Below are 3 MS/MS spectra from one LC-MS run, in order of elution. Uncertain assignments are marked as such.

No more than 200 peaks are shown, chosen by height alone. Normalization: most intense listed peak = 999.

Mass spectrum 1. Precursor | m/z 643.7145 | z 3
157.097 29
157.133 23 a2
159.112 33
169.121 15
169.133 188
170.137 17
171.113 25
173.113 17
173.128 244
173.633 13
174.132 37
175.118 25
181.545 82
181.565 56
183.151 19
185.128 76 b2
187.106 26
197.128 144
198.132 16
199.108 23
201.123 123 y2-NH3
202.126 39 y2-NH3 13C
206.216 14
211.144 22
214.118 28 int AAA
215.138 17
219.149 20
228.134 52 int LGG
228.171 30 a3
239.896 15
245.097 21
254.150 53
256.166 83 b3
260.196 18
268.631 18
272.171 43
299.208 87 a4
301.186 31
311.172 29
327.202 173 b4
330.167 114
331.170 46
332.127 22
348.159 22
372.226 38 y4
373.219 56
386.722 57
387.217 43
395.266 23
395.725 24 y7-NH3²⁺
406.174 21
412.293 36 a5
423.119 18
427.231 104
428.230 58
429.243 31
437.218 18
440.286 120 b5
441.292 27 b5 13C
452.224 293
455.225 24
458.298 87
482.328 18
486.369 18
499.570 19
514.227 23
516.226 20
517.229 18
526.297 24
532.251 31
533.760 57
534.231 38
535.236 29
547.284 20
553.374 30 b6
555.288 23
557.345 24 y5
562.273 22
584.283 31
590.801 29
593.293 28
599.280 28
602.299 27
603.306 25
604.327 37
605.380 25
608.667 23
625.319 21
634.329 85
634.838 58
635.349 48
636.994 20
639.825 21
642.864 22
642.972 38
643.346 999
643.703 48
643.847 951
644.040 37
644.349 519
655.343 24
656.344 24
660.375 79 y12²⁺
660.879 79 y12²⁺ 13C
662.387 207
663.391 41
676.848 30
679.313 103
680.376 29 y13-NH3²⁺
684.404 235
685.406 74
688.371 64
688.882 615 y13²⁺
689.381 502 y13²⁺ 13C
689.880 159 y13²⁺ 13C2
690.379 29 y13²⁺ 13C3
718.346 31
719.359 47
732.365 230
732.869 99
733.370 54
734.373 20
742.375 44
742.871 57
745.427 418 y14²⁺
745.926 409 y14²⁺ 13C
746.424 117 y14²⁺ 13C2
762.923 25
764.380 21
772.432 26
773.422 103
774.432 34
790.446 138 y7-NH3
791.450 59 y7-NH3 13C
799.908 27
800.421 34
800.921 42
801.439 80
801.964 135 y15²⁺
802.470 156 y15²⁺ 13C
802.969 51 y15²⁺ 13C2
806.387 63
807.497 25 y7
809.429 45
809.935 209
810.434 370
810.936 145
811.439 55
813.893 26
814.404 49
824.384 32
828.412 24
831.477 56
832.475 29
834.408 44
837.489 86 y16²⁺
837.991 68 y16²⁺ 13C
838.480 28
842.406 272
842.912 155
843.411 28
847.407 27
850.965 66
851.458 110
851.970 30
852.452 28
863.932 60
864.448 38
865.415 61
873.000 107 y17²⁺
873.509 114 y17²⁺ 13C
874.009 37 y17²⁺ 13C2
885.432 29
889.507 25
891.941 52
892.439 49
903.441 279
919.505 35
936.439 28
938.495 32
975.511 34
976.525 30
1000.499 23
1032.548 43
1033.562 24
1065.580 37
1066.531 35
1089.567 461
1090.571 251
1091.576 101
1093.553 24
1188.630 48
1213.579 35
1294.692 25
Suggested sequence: LAAAILGGVDQIHIK(cam)PGAK
ID confidence: 10%
Close rivals: LAAAILGGVDQIH(cam)IKPGAK - 10%; LAAAILGGVDQIHIKPGAK(cam) - 10%
These differ only in where the modification sits.

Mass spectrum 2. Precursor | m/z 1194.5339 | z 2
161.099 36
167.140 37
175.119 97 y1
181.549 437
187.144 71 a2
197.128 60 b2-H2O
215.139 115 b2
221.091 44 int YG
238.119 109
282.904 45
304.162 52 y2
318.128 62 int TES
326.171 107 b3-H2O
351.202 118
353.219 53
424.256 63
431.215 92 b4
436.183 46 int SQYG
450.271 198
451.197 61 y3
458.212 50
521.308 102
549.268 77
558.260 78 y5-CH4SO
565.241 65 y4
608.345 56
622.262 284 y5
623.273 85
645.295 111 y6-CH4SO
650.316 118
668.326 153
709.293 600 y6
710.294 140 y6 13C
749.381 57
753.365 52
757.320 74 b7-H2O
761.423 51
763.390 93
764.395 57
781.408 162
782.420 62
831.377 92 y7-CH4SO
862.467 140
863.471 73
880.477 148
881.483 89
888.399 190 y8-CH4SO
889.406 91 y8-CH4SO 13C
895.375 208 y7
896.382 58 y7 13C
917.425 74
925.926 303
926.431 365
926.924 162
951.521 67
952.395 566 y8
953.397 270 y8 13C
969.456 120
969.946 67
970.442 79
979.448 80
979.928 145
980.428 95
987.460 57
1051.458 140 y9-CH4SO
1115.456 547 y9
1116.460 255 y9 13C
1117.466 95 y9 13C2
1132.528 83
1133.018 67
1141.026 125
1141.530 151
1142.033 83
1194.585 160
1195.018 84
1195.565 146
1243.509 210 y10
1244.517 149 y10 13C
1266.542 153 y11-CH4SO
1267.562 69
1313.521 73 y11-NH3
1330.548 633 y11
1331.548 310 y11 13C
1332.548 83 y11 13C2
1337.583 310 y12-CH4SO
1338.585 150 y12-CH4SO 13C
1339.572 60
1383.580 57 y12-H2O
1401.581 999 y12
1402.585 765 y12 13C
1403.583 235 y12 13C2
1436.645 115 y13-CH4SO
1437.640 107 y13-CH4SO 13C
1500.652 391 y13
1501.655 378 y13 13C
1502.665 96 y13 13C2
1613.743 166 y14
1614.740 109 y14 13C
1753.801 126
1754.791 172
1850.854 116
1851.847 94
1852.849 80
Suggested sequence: LTESP(ox)C(cam)ALVASQYGWSGNM(ox)ER
ID confidence: 75%

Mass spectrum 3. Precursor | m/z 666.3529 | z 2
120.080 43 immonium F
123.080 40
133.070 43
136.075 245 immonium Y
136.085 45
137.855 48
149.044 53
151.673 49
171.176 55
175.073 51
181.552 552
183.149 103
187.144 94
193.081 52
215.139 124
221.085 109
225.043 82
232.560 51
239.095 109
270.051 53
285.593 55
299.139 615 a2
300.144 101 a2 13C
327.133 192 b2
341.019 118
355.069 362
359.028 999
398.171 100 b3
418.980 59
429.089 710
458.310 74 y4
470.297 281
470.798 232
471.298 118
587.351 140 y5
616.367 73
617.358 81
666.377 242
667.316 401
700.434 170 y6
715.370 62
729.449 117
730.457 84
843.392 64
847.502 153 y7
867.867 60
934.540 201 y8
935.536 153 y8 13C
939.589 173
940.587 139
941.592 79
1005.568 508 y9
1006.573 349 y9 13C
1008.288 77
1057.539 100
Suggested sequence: YYASFLEALVR
ID confidence: 99%
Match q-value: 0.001
Specificity: one end was not made by the enzyme

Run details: Origin (species): Mus musculus. Sample conditions: strain: immortalized bone-marrow-derived macrophages (iBMDM); material: cells; genotype: wild type; treatment: Pam3CSK4 priming then transfected Kdo2-lipid A (double stimulation); time: 6 h priming then 24 h transfection. Protein cleavage by trypsin. Fragment spectra were generated by HCD and measured on LTQ Orbitrap Elite.